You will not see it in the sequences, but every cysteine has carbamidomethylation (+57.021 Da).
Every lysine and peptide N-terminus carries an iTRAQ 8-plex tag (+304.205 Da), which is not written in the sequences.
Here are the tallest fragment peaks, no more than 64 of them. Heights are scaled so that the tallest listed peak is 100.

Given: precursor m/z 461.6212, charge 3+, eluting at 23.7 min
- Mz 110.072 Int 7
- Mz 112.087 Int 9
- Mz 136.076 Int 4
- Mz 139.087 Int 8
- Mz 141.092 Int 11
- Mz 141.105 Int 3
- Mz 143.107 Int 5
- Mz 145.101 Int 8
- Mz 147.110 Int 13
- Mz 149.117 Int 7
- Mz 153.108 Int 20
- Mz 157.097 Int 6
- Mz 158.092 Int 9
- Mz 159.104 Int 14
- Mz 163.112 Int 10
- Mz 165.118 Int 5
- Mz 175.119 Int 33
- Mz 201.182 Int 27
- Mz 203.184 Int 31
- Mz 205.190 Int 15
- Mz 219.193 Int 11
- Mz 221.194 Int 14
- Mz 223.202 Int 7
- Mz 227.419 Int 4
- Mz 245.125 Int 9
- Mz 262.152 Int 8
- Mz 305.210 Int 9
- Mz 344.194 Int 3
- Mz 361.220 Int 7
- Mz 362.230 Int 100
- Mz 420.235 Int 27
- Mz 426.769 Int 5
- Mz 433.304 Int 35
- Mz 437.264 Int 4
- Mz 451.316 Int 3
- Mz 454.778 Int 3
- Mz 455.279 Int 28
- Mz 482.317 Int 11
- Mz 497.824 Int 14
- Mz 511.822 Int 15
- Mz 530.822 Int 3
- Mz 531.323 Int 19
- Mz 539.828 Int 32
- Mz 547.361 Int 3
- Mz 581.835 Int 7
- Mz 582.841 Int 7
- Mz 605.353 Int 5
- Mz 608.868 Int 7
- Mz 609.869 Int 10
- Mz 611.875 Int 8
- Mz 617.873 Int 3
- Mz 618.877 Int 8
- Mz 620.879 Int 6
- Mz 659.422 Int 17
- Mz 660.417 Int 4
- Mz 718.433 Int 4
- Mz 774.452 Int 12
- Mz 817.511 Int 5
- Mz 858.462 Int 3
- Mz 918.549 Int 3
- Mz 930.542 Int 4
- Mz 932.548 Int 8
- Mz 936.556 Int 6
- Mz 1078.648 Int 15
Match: DKGLVSR (prob. 99%)
Molecular formula: C46[13C]14H107N17[15N]2O17
Theoretical neutral mass: 1381.8503 Da
Precursor error: -6.1 ppm
Share of listed intensity explained: 25%
Observed mass: 1381.842 Da
Residues the ladder does not order: none
Fragment annotation: y1 (175.12); y2 (262.15); y3 (361.22); y5 (531.32); y6(2+) (482.32); b1 (420.24); b2(2+) (426.77); b3(2+) (455.28); b4(2+) (511.82); y1-NH3 (158.09); y2-NH3 (245.13); y3-NH3 (344.19); immonium R-NH3 (112.09); cleaved tag (305.21)

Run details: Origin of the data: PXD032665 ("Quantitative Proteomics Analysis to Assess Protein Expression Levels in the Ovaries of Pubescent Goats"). The material is from Capra hircus. Recorded for this sample: strain: Anhui white goat; material: ovary; itraq mix: prepubertal and pubertal ovaries. For digestion, trypsin was used. Acquisition instrument: Q Exactive HF.